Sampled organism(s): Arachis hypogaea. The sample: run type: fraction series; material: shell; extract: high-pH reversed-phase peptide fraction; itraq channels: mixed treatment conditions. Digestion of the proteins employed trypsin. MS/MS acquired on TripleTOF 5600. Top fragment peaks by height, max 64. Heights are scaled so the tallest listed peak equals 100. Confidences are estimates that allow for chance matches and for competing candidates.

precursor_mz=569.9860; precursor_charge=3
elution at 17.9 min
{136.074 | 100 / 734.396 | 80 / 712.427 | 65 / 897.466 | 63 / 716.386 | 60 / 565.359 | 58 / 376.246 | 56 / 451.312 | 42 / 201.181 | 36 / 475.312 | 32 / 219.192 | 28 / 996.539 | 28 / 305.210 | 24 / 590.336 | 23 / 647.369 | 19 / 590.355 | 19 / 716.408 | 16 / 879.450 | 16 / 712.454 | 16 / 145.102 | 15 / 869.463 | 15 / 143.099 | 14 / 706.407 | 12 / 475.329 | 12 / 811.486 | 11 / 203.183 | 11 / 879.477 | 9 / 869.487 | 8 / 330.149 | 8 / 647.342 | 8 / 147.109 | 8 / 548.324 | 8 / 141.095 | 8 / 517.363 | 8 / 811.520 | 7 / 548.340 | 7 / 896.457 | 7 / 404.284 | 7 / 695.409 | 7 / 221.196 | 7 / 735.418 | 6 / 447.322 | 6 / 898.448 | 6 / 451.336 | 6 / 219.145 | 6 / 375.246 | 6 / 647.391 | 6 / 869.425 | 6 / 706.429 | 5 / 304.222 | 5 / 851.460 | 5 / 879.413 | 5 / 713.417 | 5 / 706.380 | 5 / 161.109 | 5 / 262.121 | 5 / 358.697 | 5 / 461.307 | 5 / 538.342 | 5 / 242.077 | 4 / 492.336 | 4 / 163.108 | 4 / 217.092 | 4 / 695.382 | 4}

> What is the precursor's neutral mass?
A neutral mass of 1706.936 Da follows from (m/z − 1.00728) × 3.

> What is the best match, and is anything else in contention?
- [+304.2054]-AVDGSYVFNK[+304.2054] | 0.99

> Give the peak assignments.
136.074 immonium Y
305.210 tag ion
376.246 b1+
447.322 a2+
451.312 y1+
475.312 b2+
548.340 y2-NH3+
565.359 y2+
590.336 b3+
647.369 b4+
695.409 y3-NH3+
712.427 y3+
716.386 b5-H2O+
734.396 b5+
811.486 y4+
869.463 a6+
879.450 b6-H2O+
897.466 b6+
996.539 b7+

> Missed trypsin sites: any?
No site was missed.

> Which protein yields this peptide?
Guanosine nucleotide diphosphate dissociation inhibitor (Ahy_A03g010704, A0A445DN92), residues 116 to 125 (not unique: other genes encoding it, 1).

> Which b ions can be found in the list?
b1, b2, b3, b4, b5, b6 and b7.